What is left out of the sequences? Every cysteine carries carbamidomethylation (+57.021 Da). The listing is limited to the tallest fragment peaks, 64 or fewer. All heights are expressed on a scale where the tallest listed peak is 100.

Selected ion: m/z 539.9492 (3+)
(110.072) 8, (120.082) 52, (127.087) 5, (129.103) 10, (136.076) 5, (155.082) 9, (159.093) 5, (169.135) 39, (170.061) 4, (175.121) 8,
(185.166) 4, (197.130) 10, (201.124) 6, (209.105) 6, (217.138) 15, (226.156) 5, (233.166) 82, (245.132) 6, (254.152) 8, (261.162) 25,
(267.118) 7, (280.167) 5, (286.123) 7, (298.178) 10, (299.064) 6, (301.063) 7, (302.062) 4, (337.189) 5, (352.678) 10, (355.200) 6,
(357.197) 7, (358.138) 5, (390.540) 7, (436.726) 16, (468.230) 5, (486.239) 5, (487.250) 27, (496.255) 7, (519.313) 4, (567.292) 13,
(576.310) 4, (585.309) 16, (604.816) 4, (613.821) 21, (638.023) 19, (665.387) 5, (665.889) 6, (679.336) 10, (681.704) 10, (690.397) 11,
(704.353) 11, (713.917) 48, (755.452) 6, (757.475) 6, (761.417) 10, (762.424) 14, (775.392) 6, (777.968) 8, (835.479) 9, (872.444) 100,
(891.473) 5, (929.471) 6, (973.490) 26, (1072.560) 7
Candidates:
1. FIMGPVTPAHAGTYR: more likely than not, 70%
2. FLMGPVTPAHAGTYR: less likely, 30%
Leucine and isoleucine cannot be told apart here.
Peak identities (best match): y8 872.444, a2 233.166, imm F 120.082, int. PV-CO 169.135, y9++ 487.250, y9 973.490, b2 261.162, y12++ 613.821, y11++ 585.309, y8++ 436.726, int. IM-CO 217.138, y5 567.292, y6 704.353, int. PV 197.130, y13++ 679.336, y6++ 352.678, int. PVT 298.178, int. GP 155.082, int. GPV 254.152, y1 175.121, imm H 110.072, int. MGP 286.123, y4 496.255, y10 1072.560, int. AH 209.105, int. IM 245.132, int. GPVT 355.200, int. VT 201.124, y7 775.392, imm Y 136.076, int. GP-CO 127.087, int. PVT-H2O 280.167, y11-H2O++ 576.310, y12-H2O++ 604.816

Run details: Sample source (organism): Homo sapiens. Spectra were acquired by HCD fragmentation.